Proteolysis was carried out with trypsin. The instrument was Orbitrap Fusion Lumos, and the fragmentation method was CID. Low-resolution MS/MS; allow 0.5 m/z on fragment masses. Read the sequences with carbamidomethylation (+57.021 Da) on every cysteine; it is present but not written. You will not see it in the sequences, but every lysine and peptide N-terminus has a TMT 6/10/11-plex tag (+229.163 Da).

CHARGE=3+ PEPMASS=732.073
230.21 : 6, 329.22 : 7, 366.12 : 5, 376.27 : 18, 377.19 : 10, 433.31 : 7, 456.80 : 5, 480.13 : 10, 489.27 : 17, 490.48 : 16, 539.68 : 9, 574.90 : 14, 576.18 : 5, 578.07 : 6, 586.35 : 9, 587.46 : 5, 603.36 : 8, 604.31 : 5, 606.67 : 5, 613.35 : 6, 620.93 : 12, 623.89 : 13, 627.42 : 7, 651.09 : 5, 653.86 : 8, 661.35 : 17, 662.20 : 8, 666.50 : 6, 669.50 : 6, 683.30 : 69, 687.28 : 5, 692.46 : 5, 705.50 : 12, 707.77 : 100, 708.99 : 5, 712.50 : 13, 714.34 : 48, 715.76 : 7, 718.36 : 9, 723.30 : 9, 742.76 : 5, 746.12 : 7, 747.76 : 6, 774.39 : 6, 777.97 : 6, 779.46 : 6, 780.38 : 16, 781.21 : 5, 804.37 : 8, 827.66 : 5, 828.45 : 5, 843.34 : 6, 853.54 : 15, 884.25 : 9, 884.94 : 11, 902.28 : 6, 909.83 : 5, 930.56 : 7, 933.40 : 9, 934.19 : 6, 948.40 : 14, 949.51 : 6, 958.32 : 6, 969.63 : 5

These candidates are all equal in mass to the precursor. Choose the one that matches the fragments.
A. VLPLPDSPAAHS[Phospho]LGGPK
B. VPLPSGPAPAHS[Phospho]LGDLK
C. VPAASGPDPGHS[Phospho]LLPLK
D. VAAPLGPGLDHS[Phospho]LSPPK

Choice B, VPLPSGPAPAHS[Phospho]LGDLK.

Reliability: very high, 99%
Peak annotations: 376.27 -> y1 | 489.27 -> y2 | 661.35 -> y4 | 774.39 -> y5 | 539.68 -> y7^2 | 623.89 -> y9^2 | 707.77 -> y11^2 | 828.45 -> y14^2 | 884.94 -> y15^2 | 933.40 -> y16^2 | 329.22 -> b1 | 723.30 -> b5 | 780.38 -> b6 | 948.40 -> b8 | 627.42 -> b11^2 | 853.54 -> b15^2 | 586.35 -> y3-H2O | 843.34 -> y6-H3PO4 | 687.28 -> y12-H3PO4^2 | 779.46 -> y14-H3PO4^2 | 705.50 -> b5-H2O | 718.36 -> b13-H3PO4^2 | 804.37 -> b15-H3PO4^2 | 587.46 -> y3-H2O M+1 | 662.20 -> y4 M+1 | 781.21 -> b6 M+1 | 949.51 -> b8 M+1